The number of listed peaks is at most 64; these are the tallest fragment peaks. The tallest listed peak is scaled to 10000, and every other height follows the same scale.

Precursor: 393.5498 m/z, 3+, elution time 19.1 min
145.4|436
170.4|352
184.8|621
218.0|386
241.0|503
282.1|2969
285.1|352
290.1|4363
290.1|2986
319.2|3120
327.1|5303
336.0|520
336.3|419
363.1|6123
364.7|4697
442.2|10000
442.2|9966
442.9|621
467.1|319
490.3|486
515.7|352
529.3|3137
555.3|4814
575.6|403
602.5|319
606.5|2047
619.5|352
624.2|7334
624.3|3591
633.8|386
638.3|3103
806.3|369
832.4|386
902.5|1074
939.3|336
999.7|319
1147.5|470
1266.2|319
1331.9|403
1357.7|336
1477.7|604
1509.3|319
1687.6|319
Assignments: 442.2: y4, 624.2: b7, 555.3: y5, 364.7: y7++ or y11+++, 282.1: b3
Shortlist:
1) SGHAVGDLPGIR (0.95)
Share of listed intensity explained: 35%; Bond coverage: 3 of 11; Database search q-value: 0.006; Source protein: 40S small subunit ribosomal protein uS12 (A0A7L5NU56); Measured neutral mass: 1177.628 Da

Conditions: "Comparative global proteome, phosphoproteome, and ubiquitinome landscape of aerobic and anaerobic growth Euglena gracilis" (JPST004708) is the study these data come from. Sample origin: Euglena gracilis. Conditions of this sample: strain: NIES-48; material: cells; treatment: aerobic; medium: nitrogen-free modified Cramer-Myers medium pH 3.5; extract: K-epsilon-GG ubiquitin remnant peptide enrichment; method: timsTOF HT, 60 min gradient, DDA. Proteolysis was carried out with trypsin. Fragment tolerance: 0.5 m/z.